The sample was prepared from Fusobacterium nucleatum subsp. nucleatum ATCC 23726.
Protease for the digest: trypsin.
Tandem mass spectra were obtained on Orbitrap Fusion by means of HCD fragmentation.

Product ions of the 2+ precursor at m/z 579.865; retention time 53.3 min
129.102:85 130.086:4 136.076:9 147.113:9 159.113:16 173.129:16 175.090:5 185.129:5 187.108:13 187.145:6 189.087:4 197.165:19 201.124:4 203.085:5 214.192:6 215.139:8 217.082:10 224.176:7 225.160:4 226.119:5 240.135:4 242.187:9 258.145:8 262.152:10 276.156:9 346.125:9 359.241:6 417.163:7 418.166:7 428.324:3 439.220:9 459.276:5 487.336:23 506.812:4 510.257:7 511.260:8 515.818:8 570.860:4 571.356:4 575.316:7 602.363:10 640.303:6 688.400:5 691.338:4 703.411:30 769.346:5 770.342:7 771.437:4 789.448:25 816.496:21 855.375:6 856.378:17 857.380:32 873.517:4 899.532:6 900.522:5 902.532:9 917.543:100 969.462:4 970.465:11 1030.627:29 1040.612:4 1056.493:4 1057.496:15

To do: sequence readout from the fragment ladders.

The neutral mass of the precursor (m/z 579.865, 2+) is 1157.715 Da.

Reading the y ions from the C-terminus, with water plus a proton (19.018) as the start:
y1 147.113: +128.095 = K
y(n) 487.336: +340.223 = a stretch of undetermined residues
y(n) 602.363: +115.027 = D
y(n) 703.411: +101.048 = T
y(n) 816.496: +113.085 = L/I
y(n) 917.543: +101.047 = T
y(n) 1030.627: +113.084 = L/I
Step from the final y ion to the whole peptide (MH+): 128.10 = K

Reading, N- to C-terminus: KLTLTD<340.223>K (unresolved stretches are given as masses). Each L may be isoleucine.

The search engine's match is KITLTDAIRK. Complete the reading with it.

The gap of 340.223 is AIR, calculated 340.222.
Whole peptide: calculated 1157.713 Da, measured 1157.715.

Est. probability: 0.99
Peak assignments: 147.113 is y1 +K; 487.336 is y4 +AIR; 602.363 is y5 +D; 703.411 is y6 +T; 816.496 is y7 +L; 917.543 is y8 +T; 459.276 is y8^2+; 1030.627 is y9 +I; 515.818 is y9^2+; 242.187 is b2 +KI; 506.812 is b9^2+; 129.102 is y1-18; 130.086 is y1-17; 899.532 is y8-18; 900.522 is y8-17; 224.176 is b2-18; 225.160 is b2-17; 214.192 is a2; 570.860 is parent-18^2+; 571.356 is parent-17^2+